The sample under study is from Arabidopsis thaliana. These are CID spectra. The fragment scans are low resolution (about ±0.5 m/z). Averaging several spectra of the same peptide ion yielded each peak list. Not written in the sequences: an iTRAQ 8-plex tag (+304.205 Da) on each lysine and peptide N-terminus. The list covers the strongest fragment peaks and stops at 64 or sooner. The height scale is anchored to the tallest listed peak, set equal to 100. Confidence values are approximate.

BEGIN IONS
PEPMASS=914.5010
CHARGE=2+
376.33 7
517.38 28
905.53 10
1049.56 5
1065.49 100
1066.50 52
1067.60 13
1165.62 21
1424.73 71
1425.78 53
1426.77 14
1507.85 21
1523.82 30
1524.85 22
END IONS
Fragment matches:
| m/z | ion |
|---|---|
| 1065.49 | y8 |
| 1424.73 | y11 |
| 1425.78 | y11+i |
| 1066.50 | y8+i |
| 517.38 | b2 |
| 905.53 | parent-H2O^2 |
| 376.33 | a1 |
Proposed peptide: VLFVPW[Oxidation]VETDFR (prob. 0.90)
Modifications: oxidation on W6; Molecular formula: C81[13C]7H130N19[15N]O22; Calculated monoisotopic mass: 1826.9874 Da; Intensity explained: 72%; Cleavages seen: 3 of 11; Order not shown by the fragments: F3-V4, P5-R12